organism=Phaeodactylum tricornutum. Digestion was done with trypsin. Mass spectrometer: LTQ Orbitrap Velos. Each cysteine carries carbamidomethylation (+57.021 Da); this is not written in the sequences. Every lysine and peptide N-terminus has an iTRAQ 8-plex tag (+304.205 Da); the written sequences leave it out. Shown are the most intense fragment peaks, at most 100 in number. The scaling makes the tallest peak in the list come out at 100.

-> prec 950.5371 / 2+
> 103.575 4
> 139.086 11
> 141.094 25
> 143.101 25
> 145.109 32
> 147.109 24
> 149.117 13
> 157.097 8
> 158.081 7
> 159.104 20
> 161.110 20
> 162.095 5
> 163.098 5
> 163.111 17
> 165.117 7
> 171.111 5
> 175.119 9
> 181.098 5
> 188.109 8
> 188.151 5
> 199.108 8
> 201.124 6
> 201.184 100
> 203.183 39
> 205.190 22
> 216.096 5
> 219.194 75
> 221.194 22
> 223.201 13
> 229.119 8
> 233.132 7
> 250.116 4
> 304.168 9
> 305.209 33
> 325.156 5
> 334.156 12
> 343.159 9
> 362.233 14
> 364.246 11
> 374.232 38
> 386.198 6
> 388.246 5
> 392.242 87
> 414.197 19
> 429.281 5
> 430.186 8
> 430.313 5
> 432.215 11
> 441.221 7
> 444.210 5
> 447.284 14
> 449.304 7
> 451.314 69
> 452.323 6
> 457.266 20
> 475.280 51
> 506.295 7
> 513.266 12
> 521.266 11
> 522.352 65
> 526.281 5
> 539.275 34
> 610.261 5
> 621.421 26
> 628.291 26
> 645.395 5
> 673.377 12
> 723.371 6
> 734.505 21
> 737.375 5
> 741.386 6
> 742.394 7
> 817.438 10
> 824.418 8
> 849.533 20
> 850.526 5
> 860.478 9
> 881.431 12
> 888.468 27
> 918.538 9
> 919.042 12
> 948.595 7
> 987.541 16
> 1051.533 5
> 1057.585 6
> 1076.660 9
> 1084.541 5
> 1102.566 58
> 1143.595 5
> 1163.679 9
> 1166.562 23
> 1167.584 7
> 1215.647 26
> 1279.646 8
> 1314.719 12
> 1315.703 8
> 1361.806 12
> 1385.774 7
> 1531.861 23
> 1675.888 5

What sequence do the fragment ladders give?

Precursor neutral mass is 1899.060 Da (m/z 950.5371, charge state 2+).

y ladder as read from the C-terminus, with water plus a proton (19.018) as the base:
y1 451.314: +432.296 = K(+304.21)
y2 522.352: +71.038 = A
y3 621.421: +99.069 = V
y4 734.505: +113.084 = L/I
y5 849.533: +115.028 = D
y6 948.595: +99.062 = V
y? 1076.660: +128.065 = perhaps Q, or A + G (order unknown)
y? 1163.679: +87.019 = S
Subtract the last y ion from the whole peptide (MH+): 736.39 = a stretch of undetermined residues

Reading the b ions from the N-terminus, with a proton (1.007) as the start:
b1 392.242: +391.235 = S with the terminal +304.21
b2 539.275: +147.033 = M(+15.99)
b4 737.375: +198.100 = perhaps P + T (order unknown)
b5 824.418: +87.043 = S
b6 881.431: +57.013 = G
b8 1051.533: +170.102 = perhaps A + V, or G + L/I (order unknown)
b9 1166.562: +115.029 = D
b10 1279.646: +113.084 = L/I
Subtracting water and the last b ion from MH+: 602.41 = a stretch of undetermined residues

Joining the ladders at b 881.431 and y 948.595: 71.05 = A

The steps fix SM(ox)<198.100>SGAVDLVAK, where a mass stands for residues that they leave open. Mass does not tell L from I, so L stands for either.

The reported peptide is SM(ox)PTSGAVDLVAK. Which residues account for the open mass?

198.100 = PT (calculated 198.100)
Whole peptide: calculated 1899.060 Da, measured 1899.060.

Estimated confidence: 0.99
Peak assignments:
451.31,y1
522.35,y2
621.42,y3
734.51,y4
849.53,y5
948.60,y6
1076.66,y8
1163.68,y9
1361.81,y11
392.24,b1
539.28,b2
737.38,b4
824.42,b5
881.43,b6
1051.53,b8
1166.56,b9
1279.65,b10
475.28,b2-CH4SO
521.27,b2-H2O
673.38,b4-CH4SO
817.44,b6-CH4SO
888.47,b7-CH4SO
987.54,b8-CH4SO
1102.57,b9-CH4SO
1215.65,b10-CH4SO
1314.72,b11-CH4SO
364.25,a1
918.54,p-CH4SO²⁺
216.10,int(SGA)
343.16,int(PTSG)
414.20,int(PTSGA)
513.27,int(PTSGAV)
305.21,cleaved tag
919.04,p-CH4SO²⁺ isotope